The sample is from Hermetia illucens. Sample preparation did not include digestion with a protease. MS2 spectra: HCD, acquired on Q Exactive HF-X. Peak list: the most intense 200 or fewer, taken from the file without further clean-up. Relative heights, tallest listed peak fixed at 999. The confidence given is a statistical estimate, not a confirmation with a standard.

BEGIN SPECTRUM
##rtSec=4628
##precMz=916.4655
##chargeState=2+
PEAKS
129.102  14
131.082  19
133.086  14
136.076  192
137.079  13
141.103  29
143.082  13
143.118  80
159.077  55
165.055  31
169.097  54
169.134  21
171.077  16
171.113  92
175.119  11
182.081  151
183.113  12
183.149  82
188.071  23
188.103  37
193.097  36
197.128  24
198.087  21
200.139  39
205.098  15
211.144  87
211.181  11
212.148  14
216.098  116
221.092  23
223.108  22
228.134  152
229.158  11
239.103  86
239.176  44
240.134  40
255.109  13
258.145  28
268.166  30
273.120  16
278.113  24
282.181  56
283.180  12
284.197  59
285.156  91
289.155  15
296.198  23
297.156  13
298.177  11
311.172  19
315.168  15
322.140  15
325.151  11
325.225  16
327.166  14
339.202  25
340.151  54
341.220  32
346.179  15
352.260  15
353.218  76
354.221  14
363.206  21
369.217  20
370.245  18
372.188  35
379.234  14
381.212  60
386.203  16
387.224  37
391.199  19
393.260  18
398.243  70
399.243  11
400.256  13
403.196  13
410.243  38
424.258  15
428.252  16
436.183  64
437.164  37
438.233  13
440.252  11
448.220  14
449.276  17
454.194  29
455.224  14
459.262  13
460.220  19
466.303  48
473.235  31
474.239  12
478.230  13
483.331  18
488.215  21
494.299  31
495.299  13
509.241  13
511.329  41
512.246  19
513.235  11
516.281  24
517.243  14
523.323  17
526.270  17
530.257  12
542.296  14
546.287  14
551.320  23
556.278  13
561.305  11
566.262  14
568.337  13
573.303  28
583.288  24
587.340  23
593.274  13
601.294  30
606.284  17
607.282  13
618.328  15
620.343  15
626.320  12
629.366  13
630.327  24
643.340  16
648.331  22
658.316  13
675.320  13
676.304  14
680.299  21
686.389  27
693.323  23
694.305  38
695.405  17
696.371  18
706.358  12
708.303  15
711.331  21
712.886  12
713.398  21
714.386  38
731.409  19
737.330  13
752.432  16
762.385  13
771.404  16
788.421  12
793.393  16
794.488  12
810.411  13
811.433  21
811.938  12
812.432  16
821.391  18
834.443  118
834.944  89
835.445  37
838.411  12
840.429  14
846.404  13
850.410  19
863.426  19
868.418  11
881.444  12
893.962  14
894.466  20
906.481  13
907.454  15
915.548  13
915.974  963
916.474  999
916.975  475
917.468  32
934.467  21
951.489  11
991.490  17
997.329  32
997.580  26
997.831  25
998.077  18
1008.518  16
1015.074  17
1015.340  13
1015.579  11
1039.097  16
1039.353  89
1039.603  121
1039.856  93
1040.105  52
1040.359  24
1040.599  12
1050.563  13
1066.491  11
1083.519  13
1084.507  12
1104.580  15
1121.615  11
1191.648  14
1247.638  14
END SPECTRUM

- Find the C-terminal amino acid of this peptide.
  Tyrosine, symbol Y.

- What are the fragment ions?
  182.081 y1
239.103 y2
340.151 y3
454.194 y4
711.331 y7
881.444 y9
171.113 b2
284.197 b3
398.243 b4
511.329 b5
731.409 b7
951.489 b9
1008.518 b10
221.092 y2-H2O
322.140 y3-H2O
436.183 y4-H2O
437.164 y4-NH3
606.284 y6-H2O
693.323 y7-H2O
694.305 y7-NH3
863.426 y9-H2O
1083.519 y11-H2O
381.212 b4-NH3
494.299 b5-NH3
551.320 b6-NH3
713.398 b7-H2O
714.386 b7-NH3
771.404 b8-NH3
934.467 b9-NH3
991.490 b10-NH3
1104.580 b11-NH3
1247.638 b13-H2O
143.118 a2
370.245 a4
483.331 a5
907.454 parent-H2O++
240.134 internal GIS-H2O
255.109 internal NTG-H2O
258.145 internal GIS
273.120 internal NTG
278.113 internal GYG
285.156 internal NLG
315.168 internal GISG
341.220 internal LLN
372.188 internal SGLN
386.203 internal GLNT
391.199 internal LGYG
448.220 internal NLGY
136.076 imm Y
137.079 imm Y iso1
399.243 b4 iso1
495.299 b5-NH3 iso1
607.282 y6-H2O iso1

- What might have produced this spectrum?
  GLLNLGYGYGISGLNTGY, probability 99%

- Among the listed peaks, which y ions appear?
  y1, y2, y3, y4, y7 and y9.

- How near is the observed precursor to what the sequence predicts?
  Computed m/z 916.4649, giving +0.7 ppm error.

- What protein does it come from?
  Uncharacterized protein (HERILL_LOCUS8684, A0A7R8URU7), residues 30 to 47.

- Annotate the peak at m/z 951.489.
  The signal at m/z 951.489 is annotated b9: the first 9 residues (GLLNLGYGY), charge 1+.